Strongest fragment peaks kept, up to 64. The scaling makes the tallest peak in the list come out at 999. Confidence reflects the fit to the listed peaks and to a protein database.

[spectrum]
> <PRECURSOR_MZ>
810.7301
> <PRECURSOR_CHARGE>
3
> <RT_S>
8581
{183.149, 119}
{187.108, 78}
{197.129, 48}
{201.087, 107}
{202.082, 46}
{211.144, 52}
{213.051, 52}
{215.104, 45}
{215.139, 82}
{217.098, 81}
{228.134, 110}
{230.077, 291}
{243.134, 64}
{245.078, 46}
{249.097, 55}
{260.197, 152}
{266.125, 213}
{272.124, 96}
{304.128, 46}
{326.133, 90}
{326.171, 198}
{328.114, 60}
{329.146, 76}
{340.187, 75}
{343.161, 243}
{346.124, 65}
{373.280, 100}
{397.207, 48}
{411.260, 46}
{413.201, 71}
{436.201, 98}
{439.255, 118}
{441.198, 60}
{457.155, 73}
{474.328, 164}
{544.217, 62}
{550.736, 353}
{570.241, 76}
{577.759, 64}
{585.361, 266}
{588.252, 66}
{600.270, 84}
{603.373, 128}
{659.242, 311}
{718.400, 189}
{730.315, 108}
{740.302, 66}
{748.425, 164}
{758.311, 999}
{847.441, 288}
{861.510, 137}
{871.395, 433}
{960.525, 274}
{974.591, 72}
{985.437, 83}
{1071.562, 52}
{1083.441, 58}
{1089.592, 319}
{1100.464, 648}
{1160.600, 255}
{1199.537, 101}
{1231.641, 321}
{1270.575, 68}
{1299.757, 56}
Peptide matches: {"HQYDDVLNDVAAELEDETLLK": 0.99}
PTMs: none
Molecular formula: C105H164N26O40
Theoretical neutral mass: 2429.1598 Da
Precursor error: +3.6 ppm
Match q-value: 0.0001
Source protein: Nuclear anchorage protein 1 (anc-1, Q9N4M4)
Taxon: Caenorhabditis elegans
Observed mass: 2429.168 Da
Peak identities: internal-DV-CO at 187.108, internal-TL-H2O at 197.129, internal-AE at 201.087, internal-ND-CO at 202.082, internal-DV at 215.104, internal-TL at 215.139, internal-LN at 228.134, internal-ND at 230.077, internal-EL at 243.134, internal-ED at 245.078, b2-NH3 at 249.097, y2 at 260.197, b2 at 266.125, internal-AAE at 272.124, internal-DET-H2O at 328.114, internal-NDV at 329.146, internal-LND at 343.161, internal-DET at 346.124, y3 at 373.280, b7++ at 436.201, y4 at 474.328, b4 at 544.217, b9++ at 550.736, y5-H2O at 585.361, b10++ at 600.270, y5 at 603.373, b5 at 659.242, y6 at 718.400, a6 at 730.315, b6-H2O at 740.302, b6 at 758.311, y7 at 847.441, b7 at 871.395, y8 at 960.525, b8 at 985.437, y9-H2O at 1071.562, b9-NH3 at 1083.441, b9 at 1100.464, y10 at 1160.600, b10 at 1199.537, y11 at 1231.641, b11 at 1270.575
Another precursor seems to contribute: FSSPIDIIYPELVK/2 at m/z 810.95, with y6 at 748.425, y7 at 861.510, y8 at 974.591, y11 at 1299.757

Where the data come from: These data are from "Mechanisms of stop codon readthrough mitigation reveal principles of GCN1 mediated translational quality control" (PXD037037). The study's record names Caenorhabditis elegans and Homo sapiens. Cleavage enzyme: trypsin. Acquisition details: instrument Q Exactive HF, fragmentation HCD.